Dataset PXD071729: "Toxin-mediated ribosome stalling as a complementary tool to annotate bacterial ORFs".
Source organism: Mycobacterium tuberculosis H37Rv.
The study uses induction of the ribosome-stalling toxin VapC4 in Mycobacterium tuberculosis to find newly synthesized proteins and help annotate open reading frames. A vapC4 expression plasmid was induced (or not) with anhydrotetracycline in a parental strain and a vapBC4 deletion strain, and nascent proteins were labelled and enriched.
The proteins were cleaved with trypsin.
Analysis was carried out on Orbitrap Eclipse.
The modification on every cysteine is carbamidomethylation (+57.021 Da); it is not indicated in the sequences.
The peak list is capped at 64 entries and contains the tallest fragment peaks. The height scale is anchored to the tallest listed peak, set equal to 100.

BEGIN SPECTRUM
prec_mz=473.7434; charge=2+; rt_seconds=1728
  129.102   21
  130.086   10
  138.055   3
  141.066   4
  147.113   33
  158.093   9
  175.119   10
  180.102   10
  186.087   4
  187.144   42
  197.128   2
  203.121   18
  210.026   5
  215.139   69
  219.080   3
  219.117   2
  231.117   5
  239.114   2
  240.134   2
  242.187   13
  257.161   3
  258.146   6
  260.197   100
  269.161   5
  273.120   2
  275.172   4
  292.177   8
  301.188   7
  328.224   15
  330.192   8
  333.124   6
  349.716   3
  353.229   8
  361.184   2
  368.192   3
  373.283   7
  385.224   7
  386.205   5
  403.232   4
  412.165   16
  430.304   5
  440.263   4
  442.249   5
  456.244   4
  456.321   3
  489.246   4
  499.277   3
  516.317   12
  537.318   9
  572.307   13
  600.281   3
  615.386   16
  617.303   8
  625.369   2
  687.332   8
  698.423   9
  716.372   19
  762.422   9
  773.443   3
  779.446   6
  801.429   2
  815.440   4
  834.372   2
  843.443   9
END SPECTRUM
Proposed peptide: MVVQQADR - 90%
Mods: none; Calculated mass: 945.4702 Da; Precursor mass error: +2.2 ppm; Cleavages seen: 6 of 7; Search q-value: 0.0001; Organism: Mycobacterium tuberculosis; Order not fixed by the main ion series: A6-D7
Marked peaks: y1-NH3+ at 158.093; y1+ at 175.119; a2+ at 203.121; b2+ at 231.117; y2-NH3+ at 273.120; y3+ at 361.184; y4+ at 489.246; y5-NH3+ at 600.281; y5+ at 617.303; y6+ at 716.372; y7+ at 815.440
Probable co-eluting peptide: NAM(+15.99)VLQQK (2+), giving y1+ at 147.113; b2+ at 186.087; y2+ at 275.172; b3+ at 333.124; y3+ at 403.232; y4+ at 516.317; y5+ at 615.386; y6+ at 762.422